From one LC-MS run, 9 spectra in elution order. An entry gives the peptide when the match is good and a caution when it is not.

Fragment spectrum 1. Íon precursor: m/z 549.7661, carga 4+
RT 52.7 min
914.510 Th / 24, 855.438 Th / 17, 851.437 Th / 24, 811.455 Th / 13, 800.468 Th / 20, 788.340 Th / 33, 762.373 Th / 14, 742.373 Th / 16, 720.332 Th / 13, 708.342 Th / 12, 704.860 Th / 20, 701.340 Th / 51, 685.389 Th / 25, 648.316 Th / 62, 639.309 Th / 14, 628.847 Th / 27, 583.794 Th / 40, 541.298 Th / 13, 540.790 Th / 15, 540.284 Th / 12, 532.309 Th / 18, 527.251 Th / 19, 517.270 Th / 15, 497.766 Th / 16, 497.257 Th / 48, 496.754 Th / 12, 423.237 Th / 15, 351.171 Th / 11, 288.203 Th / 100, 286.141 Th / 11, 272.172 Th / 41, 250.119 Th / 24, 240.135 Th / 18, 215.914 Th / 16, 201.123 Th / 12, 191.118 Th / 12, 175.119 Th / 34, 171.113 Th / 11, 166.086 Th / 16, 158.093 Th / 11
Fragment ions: 158.093 y1-NH3, 171.113 b1, 175.119 y1, 423.237 y3, 527.251 y8 2+, 583.794 y9 2+, 639.309 y10-H2O 2+, 648.316 y10 2+, 704.860 y11 2+, 762.373 y12 2+, 788.340 b7
Proposed sequence: [+42.0106]-KGESQTDIEITREEDFTR
Probability: 0.40
Alternatives: another sequence or form, 0.60

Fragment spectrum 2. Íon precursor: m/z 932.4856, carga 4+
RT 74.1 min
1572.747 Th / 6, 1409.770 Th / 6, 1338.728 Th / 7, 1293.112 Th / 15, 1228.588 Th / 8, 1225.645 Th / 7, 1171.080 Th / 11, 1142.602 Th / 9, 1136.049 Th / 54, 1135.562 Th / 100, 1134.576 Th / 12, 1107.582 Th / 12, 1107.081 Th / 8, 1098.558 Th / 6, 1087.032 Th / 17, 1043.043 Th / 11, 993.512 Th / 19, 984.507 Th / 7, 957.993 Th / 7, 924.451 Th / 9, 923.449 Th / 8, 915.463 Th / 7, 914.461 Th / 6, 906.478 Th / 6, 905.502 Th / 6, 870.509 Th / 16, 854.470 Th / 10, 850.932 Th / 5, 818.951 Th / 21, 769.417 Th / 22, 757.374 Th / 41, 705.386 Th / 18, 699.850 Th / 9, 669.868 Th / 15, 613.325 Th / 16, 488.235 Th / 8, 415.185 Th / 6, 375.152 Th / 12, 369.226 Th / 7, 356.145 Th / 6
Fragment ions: 356.145 PEE internal, 613.325 b11 2+, 669.868 b12 2+, 705.386 b13 2+, 769.417 b14 2+, 818.951 b15 2+, 854.470 b16 2+, 870.509 b8, 1225.645 b11, 1338.728 b12, 1409.770 b13
Proposed sequence: KQSKPVTTPEEIAQVATISANGDKDIGNIISDAM[+57.0215]K
Probability: 0.10
Alternatives: KQSKPVTTPEEIAQVATISANGDKDIGNIISD[+57.0215]AMK, 0.10; KQSKPVTTPEEIAQVATISANGDKD[+57.0215]IGNIISDAMK, 0.10; KQSKPVTTPEEIAQVATISANGD[+57.0215]KDIGNIISDAMK, 0.05; another sequence or form, 0.65
These differ only in where the modification sits.

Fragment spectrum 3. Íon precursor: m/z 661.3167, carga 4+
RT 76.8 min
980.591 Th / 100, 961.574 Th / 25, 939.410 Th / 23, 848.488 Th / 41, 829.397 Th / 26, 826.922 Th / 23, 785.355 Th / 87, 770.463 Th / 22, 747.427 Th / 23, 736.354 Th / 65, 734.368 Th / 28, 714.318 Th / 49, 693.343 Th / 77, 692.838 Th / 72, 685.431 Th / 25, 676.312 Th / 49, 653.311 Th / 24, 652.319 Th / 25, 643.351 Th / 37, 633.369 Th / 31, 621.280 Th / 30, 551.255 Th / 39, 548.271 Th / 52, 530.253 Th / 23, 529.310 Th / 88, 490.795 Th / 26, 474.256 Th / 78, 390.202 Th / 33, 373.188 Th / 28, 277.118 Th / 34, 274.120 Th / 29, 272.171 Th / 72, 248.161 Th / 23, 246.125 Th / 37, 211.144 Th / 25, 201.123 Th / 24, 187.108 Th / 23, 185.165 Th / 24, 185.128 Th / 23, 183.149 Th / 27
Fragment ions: 551.255 b6, 621.280 y6, 692.838 y13 2+, 693.343 y13 2+ iso1, 714.318 b7, 734.368 y7, 736.354 y14 2+, 785.355 b8, 829.397 y15 2+
Proposed sequence: AHDGGIYAISWSPDSTHLLSASGD[+57.0215]K
Probability: 0.35
Alternatives: another sequence or form, 0.65

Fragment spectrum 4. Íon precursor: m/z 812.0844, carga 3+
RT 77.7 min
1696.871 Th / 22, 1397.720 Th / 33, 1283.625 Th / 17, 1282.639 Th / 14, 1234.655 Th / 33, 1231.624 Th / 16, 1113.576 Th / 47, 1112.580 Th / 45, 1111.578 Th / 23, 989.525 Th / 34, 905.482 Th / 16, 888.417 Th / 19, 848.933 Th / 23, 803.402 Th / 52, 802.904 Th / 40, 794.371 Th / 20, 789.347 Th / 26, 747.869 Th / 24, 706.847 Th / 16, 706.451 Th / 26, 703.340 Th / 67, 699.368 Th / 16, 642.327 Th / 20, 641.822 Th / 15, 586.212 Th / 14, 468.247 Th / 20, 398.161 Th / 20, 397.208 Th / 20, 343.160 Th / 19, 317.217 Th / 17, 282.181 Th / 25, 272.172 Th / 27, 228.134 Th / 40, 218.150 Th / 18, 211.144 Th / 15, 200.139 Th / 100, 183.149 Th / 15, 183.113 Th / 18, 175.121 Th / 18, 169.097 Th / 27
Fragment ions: 200.139 a2, 218.150 y2, 228.134 b2, 282.181 PAI internal, 317.217 y3, 343.160 b3, 468.247 PAIAD internal, 699.368 y12 2+, 848.933 y15 2+, 905.482 y16 2+, 989.525 y18 2+, 1234.655 y11, 1283.625 b12-H2O, 1397.720 y12, 1696.871 y15
Proposed sequence: NIDNPAIADIYTEHAH[+15.9949]QVVVAK
Probability: 0.20
Alternatives: NIDNPAIADIYTEH[+15.9949]AHQVVVAK, 0.15; another sequence or form, 0.65
These differ only in where the modification sits.

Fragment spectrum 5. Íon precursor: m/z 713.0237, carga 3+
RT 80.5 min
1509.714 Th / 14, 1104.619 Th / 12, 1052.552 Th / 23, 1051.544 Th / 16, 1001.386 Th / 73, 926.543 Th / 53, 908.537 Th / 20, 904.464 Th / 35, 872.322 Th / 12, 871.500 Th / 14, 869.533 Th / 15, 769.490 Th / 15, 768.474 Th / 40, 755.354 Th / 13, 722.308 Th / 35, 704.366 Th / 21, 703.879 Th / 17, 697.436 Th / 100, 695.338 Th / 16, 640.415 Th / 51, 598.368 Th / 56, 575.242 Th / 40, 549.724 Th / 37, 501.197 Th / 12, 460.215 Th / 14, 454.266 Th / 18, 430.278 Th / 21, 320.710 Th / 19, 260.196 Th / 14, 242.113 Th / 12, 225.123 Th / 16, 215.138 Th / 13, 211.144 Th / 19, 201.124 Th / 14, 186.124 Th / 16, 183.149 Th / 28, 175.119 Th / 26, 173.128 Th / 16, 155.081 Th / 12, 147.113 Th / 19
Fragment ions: nothing assigned
Proposed sequence: none found

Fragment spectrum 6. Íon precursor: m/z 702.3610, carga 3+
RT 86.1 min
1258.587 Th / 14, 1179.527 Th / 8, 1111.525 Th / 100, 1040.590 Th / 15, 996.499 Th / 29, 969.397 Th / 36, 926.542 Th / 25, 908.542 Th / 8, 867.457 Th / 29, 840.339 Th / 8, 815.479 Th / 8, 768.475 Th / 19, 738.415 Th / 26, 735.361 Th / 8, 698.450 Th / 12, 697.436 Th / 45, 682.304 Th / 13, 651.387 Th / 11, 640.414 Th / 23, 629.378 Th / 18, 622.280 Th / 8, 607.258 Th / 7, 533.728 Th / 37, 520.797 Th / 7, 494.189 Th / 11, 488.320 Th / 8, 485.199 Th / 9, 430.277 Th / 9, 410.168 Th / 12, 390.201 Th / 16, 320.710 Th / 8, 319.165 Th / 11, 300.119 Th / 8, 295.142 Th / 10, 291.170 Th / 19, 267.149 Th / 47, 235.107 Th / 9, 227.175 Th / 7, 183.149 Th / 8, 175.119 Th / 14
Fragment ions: nothing assigned
Proposed sequence: no reliable match

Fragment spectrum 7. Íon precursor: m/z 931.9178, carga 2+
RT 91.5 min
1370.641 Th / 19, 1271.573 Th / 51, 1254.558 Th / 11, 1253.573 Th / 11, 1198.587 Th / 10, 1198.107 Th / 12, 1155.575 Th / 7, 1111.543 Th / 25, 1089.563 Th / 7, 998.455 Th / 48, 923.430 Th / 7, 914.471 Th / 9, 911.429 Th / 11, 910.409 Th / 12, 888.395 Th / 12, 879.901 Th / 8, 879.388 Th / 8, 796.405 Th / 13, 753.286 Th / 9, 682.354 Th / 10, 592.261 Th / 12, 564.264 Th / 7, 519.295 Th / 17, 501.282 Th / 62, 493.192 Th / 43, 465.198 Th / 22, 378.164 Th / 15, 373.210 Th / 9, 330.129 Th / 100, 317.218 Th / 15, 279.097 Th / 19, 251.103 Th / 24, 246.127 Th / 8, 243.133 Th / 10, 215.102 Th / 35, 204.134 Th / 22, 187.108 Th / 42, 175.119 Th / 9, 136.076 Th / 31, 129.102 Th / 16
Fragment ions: 129.102 y1-H2O, 136.076 imm Y, 187.108 a2, 204.134 y2, 215.102 b2, 251.103 DY-CO internal, 279.097 DY internal, 317.218 y3, 330.129 b3, 378.164 VDY internal, 465.198 a4, 493.192 b4, 501.282 y4-H2O, 519.295 y4, 564.264 a5, 592.261 b5, 682.354 y5, 796.405 y6, 911.429 y7, 998.455 y8, 1111.543 y9, 1271.573 y10, 1370.641 y11
Proposed sequence: DVDYVC[+57.0215]ISDNYW[+15.9949]LGK
Probability: 0.90
Precursor mass error: +1.0 ppm | Matched intensity: 81% | Bonds covered: 12 of 14 | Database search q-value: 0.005 | Protein's organism: Mus musculus

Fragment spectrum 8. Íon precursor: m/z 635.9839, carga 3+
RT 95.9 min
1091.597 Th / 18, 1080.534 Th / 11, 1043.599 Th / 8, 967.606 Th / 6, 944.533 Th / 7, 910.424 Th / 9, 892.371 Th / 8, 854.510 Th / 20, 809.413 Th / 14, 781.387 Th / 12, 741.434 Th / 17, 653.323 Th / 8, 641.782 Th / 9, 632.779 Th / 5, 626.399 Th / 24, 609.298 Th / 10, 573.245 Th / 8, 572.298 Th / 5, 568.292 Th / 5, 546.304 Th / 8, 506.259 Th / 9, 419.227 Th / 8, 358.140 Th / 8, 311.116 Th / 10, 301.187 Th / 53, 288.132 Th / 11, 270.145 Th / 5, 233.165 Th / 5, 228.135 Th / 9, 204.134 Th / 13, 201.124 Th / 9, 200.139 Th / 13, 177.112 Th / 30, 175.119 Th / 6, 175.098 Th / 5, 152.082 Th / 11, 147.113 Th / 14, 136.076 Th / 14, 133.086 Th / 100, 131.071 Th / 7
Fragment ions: 136.076 imm Y, 147.113 y1, 200.139 y2-H2O, 201.124 y2-NH3, 358.140 b3-H2O, 419.227 y5, 506.259 y6, 572.298 y18 3+, 609.298 y13 2+, 653.323 y7, 781.387 y9, 809.413 y17 2+, 910.424 y10, 1080.534 y12
Proposed sequence: [+27.9949]-YPSLSLHGIEGAFSGSGAK
Probability: 0.85
Alternatives: another sequence or form, 0.15
Precursor mass error: +1.6 ppm | Matched intensity: 26% | Bonds covered: 10 of 18 | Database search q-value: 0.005 | Protein's organism: Mus musculus

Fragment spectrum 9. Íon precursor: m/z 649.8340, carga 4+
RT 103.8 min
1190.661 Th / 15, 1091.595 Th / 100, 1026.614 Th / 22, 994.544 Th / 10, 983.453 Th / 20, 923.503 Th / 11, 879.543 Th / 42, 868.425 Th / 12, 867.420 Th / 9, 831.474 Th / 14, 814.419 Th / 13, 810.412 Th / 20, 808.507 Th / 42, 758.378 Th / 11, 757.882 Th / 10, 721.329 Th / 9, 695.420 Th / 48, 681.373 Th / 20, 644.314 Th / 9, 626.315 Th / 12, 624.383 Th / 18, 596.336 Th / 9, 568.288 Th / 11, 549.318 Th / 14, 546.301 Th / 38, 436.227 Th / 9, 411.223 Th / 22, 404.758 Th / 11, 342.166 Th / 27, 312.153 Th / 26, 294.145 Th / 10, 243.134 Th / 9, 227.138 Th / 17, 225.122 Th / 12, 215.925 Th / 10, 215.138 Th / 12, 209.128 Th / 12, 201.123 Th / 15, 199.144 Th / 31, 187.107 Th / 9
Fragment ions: 199.144 a2, 209.128 b2-H2O, 227.138 b2, 342.166 b3, 404.758 y7 2+, 624.383 y5, 695.420 y6, 721.329 b13 2+, 757.882 y13 2+, 758.378 y13 2+ iso1, 808.507 y7, 814.419 y14 2+, 879.543 y8, 1026.614 y9
Proposed sequence: [+42.0106]-LADVDKDGLLDDEEFALANHLIK
Probability: 0.35
Alternatives: another sequence or form, 0.65

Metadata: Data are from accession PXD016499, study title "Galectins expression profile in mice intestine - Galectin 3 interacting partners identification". The sample material stems from Mus musculus. Proteins were proteolysed with trypsin. Ions fragmented via HCD.